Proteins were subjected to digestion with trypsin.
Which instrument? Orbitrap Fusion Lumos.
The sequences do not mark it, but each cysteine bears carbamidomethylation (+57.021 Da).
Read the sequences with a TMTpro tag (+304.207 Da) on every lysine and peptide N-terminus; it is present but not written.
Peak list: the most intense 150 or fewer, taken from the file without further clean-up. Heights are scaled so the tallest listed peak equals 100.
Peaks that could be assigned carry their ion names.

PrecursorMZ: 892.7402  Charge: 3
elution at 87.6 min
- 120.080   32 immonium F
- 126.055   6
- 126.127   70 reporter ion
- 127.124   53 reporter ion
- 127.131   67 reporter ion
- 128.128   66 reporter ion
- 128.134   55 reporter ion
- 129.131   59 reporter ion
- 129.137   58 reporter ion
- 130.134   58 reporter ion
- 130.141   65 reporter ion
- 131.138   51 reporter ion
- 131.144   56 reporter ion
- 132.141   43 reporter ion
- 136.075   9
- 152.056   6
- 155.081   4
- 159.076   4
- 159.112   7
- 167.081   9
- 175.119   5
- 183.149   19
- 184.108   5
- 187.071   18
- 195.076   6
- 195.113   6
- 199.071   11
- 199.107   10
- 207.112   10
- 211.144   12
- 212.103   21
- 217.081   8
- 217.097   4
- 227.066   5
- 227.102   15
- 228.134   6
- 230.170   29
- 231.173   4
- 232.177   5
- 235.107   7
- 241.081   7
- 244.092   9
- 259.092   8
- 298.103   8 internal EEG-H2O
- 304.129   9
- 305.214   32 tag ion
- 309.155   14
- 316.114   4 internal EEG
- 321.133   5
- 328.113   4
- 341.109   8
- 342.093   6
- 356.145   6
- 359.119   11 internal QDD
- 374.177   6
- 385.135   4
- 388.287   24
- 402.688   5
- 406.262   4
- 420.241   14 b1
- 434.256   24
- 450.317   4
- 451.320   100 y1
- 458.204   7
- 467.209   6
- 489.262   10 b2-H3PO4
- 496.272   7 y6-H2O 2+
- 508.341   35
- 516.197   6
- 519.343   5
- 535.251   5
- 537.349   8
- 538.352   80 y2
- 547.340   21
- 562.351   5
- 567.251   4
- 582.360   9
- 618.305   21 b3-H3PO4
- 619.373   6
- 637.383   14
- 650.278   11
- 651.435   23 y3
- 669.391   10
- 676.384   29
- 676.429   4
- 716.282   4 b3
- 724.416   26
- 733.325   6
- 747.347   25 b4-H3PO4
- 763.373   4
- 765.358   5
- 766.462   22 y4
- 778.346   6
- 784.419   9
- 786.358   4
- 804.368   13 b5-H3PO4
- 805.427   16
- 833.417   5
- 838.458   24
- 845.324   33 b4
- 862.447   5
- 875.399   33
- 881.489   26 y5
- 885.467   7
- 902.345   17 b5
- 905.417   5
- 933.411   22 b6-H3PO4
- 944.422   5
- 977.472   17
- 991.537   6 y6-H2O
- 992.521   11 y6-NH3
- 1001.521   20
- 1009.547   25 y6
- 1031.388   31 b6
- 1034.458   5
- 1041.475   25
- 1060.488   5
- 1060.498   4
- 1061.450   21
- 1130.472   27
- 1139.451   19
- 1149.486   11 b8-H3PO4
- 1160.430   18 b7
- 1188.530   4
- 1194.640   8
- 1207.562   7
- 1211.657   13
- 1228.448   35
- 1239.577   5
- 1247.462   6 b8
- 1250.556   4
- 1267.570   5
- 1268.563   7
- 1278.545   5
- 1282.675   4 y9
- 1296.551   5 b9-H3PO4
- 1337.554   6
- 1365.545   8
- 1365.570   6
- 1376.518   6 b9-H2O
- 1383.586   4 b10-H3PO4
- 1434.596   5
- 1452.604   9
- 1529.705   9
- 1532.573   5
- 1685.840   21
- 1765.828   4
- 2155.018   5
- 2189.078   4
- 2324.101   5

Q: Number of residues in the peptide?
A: Residue count: 18.

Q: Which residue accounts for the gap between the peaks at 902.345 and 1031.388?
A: The gap is 129.043, which matches glutamate (E), residue mass 129.043.

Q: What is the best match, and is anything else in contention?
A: DS[Phospho]EEGEESFSSVQDDLSK, probability 0.99

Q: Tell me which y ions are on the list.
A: y1, y2, y3, y4, y5, y6 and y9.

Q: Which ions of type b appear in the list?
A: b1, b3, b4, b5, b6, b7 and b8.

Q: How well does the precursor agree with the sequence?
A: m/z (calc) = 892.7401; error = +0.1 ppm.